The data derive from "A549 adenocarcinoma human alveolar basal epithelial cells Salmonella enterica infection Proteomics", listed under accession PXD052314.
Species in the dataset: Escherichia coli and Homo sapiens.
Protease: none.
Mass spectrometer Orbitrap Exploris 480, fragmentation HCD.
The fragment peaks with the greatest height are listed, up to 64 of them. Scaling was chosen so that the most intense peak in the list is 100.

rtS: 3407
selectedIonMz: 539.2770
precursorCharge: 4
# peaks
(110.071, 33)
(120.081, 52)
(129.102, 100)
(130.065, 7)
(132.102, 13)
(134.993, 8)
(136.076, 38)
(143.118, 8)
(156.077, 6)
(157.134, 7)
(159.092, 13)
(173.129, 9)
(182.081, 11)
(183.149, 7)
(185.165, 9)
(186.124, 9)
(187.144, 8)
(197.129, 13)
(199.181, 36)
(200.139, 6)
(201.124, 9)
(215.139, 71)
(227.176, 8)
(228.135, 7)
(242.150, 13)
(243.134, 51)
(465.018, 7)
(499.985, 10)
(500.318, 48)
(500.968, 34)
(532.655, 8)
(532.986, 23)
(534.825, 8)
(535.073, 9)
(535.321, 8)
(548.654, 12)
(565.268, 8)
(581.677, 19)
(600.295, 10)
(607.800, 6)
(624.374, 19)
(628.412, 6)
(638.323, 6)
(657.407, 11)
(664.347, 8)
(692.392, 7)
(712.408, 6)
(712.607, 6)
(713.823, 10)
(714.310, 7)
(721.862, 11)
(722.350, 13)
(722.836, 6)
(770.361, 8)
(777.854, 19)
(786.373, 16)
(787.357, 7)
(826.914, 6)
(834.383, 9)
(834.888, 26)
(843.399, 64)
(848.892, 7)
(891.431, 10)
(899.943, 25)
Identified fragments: y1 +L at 132.102, y10++ at 607.800, y11++ +I at 664.347, y12++ +D at 721.862, y13++ +E at 786.373, y14++ +N at 843.399, y15++ +I at 899.943, y15+++ at 600.295, b2 +LE at 243.134, y2-H2O at 242.150, y14-H2O++ at 834.383, y14-NH3++ at 834.888, y15-NH3++ at 891.431, a2 at 215.139, imm H at 110.071
Match: LEIINEDIAKRTCEEHQL
Match probability: 90%
Next best: none in contention
PTMs: none | Elemental formula: C91H152N26O32S | Explained intensity: 34% | Bond coverage: 8 of 17 | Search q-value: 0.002 | Taxon: Homo sapiens | Order not fixed by the main ion series: L1-E2, A9-Q17